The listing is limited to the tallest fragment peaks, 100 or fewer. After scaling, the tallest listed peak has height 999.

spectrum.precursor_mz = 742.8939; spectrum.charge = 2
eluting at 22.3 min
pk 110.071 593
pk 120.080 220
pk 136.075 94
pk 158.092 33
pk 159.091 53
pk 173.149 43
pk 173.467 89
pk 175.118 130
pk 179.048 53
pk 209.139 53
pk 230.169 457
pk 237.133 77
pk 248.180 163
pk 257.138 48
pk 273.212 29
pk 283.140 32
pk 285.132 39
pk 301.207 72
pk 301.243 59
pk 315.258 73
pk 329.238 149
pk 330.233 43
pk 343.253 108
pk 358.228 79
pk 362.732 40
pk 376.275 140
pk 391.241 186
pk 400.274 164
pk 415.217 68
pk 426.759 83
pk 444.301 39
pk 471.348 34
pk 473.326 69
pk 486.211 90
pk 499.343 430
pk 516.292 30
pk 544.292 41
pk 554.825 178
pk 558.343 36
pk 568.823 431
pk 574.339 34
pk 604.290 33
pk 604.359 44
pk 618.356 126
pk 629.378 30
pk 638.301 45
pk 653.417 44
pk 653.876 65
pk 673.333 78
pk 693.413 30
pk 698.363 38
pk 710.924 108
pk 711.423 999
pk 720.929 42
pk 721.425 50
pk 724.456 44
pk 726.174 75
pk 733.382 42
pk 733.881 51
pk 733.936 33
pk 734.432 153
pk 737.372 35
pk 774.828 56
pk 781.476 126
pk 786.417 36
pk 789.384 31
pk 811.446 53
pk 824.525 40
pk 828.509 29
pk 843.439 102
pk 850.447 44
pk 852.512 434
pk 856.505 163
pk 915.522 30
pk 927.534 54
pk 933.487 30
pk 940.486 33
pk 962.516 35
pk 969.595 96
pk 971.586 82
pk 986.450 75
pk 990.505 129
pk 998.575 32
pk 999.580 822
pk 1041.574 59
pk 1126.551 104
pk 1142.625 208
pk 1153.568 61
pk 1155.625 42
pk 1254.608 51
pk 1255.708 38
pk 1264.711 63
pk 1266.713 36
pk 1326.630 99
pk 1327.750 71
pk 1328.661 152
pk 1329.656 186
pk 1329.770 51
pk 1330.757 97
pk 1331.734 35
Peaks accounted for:
| m/z | ion |
|---|---|
| 179.048 | y(1) |
| 486.211 | y(4) |
| 986.450 | y(10) |
| 301.207 | b(1) |
| 400.274 | b(2) |
| 499.343 | b(3) |
| 653.417 | b(5) |
| 724.456 | b(6) |
| 781.476 | b(7) |
| 852.512 | b(8) |
| 999.580 | b(9) |
| 568.823 | b(10)(2+) |
| 618.356 | b(11)(2+) |
| 653.876 | b(12)(2+) |
| 273.212 | a(1) |
| 471.348 | a(3) |
| 971.586 | a(9) |
| 283.140 | int. PGAG |
| 110.071 | immonium H |
| 120.080 | immonium F |
| 230.169 | tag ion |
Hits:
* (tmt)-AVVPGAGAFHVAC(cam) 0.99
Modifications: a TMT 6/10/11-plex tag on the N-terminus and carbamidomethylation on C13 | Precursor mass error: -5.1 ppm | Protein match: T-complex protein 1 subunit zeta (CTHT_0019120, G0S2Z9) | Position in protein: 407-419 | Taxon: Chaetomium thermophilum | Specificity: one end was not made by the enzyme | Residues whose order the peaks leave open: P4-G5

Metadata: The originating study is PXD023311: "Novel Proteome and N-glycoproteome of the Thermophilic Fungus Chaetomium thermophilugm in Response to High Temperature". The sample originates from Thermochaetoides thermophila. Sample conditions: strain: CGMCC 3.17990; material: mycelium; medium: CCM medium; time: 3 days growth; temperature: 30, 50 and 55 °C mixed in one TMT set; fraction: 14. The protein sample was treated with trypsin for digestion. Spectra were recorded on Q Exactive Plus using HCD fragmentation.